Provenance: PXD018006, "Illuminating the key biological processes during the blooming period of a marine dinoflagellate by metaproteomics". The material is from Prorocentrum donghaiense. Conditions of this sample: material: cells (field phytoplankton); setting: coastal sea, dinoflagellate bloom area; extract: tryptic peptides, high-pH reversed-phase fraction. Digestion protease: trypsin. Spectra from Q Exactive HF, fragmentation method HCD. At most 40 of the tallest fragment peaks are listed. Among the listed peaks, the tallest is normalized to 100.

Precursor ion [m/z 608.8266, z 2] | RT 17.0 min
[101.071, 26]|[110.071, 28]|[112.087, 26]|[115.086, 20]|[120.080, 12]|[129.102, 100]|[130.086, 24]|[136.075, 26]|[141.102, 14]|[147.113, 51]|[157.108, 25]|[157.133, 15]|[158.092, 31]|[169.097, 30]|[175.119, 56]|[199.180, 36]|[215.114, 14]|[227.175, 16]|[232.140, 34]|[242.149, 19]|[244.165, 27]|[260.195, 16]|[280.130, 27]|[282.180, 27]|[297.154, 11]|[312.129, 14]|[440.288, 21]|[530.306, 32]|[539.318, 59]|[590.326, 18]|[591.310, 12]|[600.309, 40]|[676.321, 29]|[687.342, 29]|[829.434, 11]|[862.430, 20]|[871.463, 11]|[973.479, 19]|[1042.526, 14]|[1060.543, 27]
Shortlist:
1) RSLNSEIANGR	high
Modifications: none
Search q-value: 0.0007
Observed mass: 1215.639 Da
Order not shown by the fragments: S2-E6, I7-A8
Fragment assignments: 175.12 (y1), 232.14 (y2), 530.31 (y5), 1060.54 (y10), 687.34 (b6), 871.46 (b8), 1042.53 (b10), 157.11 (y1-H2O), 158.09 (y1-NH3), 215.11 (y2-NH3), 600.31 (prec-NH3++), 112.09 (imm. R-NH3)